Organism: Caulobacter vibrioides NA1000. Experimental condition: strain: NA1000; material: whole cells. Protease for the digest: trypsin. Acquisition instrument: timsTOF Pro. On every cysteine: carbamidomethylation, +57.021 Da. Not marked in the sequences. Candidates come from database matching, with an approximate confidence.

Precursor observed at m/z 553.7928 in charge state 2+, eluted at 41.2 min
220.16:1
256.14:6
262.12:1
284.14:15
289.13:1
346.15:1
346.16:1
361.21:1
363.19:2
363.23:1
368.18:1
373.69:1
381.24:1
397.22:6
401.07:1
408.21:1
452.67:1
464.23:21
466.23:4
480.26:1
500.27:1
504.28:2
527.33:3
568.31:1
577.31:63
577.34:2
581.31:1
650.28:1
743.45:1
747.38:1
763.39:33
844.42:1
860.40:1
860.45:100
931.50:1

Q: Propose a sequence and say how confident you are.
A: FVPWITGMR (prob. 99%)

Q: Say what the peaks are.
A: 256.14 = internal PW-CO, 284.14 = internal PW, 289.13 = y2-NH3, 346.16 = y3-NH3, 373.69 = y6-NH3^2, 397.22 = internal PWI, 464.23 = y4, 480.26 = y8^2, 577.31 = y5, 763.39 = y6, 860.45 = y7

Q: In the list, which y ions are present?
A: y4, y5, y6, y7 and y8.

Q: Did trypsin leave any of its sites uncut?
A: Count: 0.

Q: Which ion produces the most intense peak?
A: You are looking at y7 at m/z 860.45, which corresponds to the last 7 residues (PWITGMR), charge 1+.